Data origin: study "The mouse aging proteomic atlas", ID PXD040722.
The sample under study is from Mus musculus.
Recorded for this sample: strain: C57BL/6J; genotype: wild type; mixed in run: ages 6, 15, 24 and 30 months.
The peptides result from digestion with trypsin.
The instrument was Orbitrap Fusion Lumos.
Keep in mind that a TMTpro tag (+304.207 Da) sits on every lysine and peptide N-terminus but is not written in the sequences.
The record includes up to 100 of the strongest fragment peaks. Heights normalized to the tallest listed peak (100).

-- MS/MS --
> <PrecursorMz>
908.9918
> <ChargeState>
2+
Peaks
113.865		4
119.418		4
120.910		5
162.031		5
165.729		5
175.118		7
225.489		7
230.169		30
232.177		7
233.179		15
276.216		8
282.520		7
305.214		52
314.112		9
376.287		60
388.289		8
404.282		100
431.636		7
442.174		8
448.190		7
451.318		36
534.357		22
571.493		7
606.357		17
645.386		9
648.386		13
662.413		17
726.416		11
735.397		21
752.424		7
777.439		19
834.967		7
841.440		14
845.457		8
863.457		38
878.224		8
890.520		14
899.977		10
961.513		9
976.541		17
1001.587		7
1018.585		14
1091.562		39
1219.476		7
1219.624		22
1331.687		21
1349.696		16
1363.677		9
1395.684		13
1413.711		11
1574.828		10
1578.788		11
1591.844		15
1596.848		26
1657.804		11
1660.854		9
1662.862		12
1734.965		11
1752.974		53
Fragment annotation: [(451.32, "y(1)+"), (726.42, "y(3)+"), (841.44, "y(4)+"), (404.28, "b(1)+"), (606.36, "b(2)+"), (735.40, "b(3)+"), (863.46, "b(4)+"), (976.54, "b(5)+"), (1091.56, "b(6)+"), (1219.62, "b(7)+"), (534.36, "y(2)-CH4SO+"), (662.41, "y(3)-CH4SO+"), (777.44, "y(4)-CH4SO+"), (890.52, "y(5)-CH4SO+"), (1018.59, "y(6)-CH4SO+"), (1349.70, "y(8)-CH4SO+"), (1395.68, "y(8)-H2O+"), (376.29, "a(1)+"), (899.98, "parent-H2O++"), (305.21, "whole tag")]
Proposed sequence: VW(+15.99)EQIDQM(+15.99)K (90%)
Theoretical neutral mass: 1815.9686 Da; Explained intensity: 57%; Bond coverage: 8 of 8; Neutral mass: 1815.969 Da